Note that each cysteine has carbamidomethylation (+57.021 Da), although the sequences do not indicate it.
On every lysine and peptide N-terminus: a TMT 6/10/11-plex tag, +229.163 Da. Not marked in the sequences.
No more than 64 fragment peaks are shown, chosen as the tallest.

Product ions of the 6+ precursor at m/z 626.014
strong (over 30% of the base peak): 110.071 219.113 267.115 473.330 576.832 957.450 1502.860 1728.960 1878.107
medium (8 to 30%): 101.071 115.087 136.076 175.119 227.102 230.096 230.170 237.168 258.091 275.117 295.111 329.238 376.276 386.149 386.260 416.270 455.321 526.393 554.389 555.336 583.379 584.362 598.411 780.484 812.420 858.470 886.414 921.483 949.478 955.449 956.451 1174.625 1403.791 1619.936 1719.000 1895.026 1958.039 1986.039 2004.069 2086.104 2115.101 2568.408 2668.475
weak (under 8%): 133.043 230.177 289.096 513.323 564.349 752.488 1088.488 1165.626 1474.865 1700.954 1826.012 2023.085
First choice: VPEPCHPKVPEPCQPKVPEPCQPK
Reliability: near certain, 99%
Mods: only the fixed ones | Elemental formula: C156[13C]16H276N38[15N]4O44S3 | Calculated mass: 3750.0231 Da | Share of listed intensity explained: 61% | Bonds covered: 13 of 23 | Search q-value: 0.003 | Source protein: Cornifin-A (SPRR1A, P35321) | Measured neutral mass: 3750.040 Da | Order not shown by the fragments: P2-E3, P4-C5, P7-K8, P10-E11, Q14-K16, V17-E19, P20-Q22
Ion assignments: y1 (376.276); y2 (473.330); y2^2 (237.168); y5 (858.470); y13 (2023.085); y16^2 (1174.625); b1 (329.238); b3 (555.336); b5 (812.420); b6 (949.478); b8 (1403.791); b9 (1502.860); b11 (1728.960); b12 (1826.012); b13 (1986.039); b16 (2568.408); y2-H2O (455.321); y3-H2O (583.379); y3-NH3 (584.362); y8-H2O (1165.626); y10-H2O (1619.936); a6 (921.483); a9 (1474.865); a11 (1700.954); a13 (1958.039); PE internal (227.102); PC-CO internal (230.096); PC internal (258.091); CQ internal (289.096); PCQ internal (386.149); PKV internal (554.389); PKVPE internal (780.484); imm Q (101.071); imm H (110.071); imm C(cam) (133.043); cleaved tag (230.170)

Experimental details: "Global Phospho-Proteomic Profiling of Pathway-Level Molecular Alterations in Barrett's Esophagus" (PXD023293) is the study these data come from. Sample organism: Homo sapiens. Experimental condition: material: esophageal biopsy; multiplexed: Barrett's esophagus, paired adjacent normal and non-Barrett's control biopsies. Protein digestion was performed with trypsin. The spectra were recorded on Q Exactive HF-X. Peaks come from MaxQuant's processed lists, in which most multiply charged fragments are given as 1+.